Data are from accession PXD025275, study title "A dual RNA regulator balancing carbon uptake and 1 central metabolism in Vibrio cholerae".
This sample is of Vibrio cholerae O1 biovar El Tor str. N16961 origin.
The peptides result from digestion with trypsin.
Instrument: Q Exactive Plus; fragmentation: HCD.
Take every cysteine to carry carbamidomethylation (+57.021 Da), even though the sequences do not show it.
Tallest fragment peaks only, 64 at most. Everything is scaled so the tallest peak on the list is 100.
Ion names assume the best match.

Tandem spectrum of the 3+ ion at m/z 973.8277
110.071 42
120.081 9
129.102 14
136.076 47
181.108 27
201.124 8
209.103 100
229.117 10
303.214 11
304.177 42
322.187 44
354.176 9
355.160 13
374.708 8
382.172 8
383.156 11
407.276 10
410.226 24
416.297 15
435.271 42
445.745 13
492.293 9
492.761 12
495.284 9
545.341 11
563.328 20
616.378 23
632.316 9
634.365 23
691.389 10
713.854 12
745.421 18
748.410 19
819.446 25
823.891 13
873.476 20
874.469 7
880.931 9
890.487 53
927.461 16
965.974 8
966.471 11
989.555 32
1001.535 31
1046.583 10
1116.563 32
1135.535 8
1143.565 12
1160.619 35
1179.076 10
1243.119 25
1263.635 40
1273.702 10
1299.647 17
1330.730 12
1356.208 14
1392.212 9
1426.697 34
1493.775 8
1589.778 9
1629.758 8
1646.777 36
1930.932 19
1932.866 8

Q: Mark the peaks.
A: 209.10 b2, 890.49 b11, 136.08 imm Y, 322.19 b3, 435.27 b4, 304.18 b3-H2O, 110.07 imm H, 1263.64 y10, 1646.78 y13, 1160.62 b15, 1426.70 y11, 989.56 b12, 1116.56 y9, 1001.54 y8, 181.11 a2, 819.45 b10, 1243.12 y25++, 410.23 b10++, 634.37 b7, 616.38 y5, 873.48 y7, 563.33 b6, 748.41 b9, 1930.93 y17, 745.42 y6, 1299.65 y26++, 416.30 y3, 129.10 y1-H2O, 1356.21 y27++, 823.89 y13++, 445.75 b11++, 492.76 y8-NH3++, 713.85 y11++, 1330.73 b17, 1143.57 y22++, 966.47 y17++ isotope, 303.21 y2, 545.34 y4, 1273.70 b16, 407.28 a4, 691.39 b8, 1179.08 y23++, 1046.58 b13, 120.08 imm F, 495.28 b12++, 492.29 b5, 1589.78 y12, 632.32 y10++, 965.97 y17++, 374.71 b9++, 1493.78 b18, 1629.76 y13-NH3

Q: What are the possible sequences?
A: HALIGAAGGAAVGGGIGYYFDQQEAELRK
Posterior probability: 99%

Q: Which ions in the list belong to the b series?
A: b2, b3, b4, b5, b6, b7, b8, b9, b10, b11, b12, b13, b15, b16, b17 and b18.

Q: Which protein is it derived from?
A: Lipoprotein, putative (VC_1195, Q9KSR1), residues 64 to 92.

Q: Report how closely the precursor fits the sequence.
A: The deviation from the calculated m/z of 973.8298 is -2.1 ppm.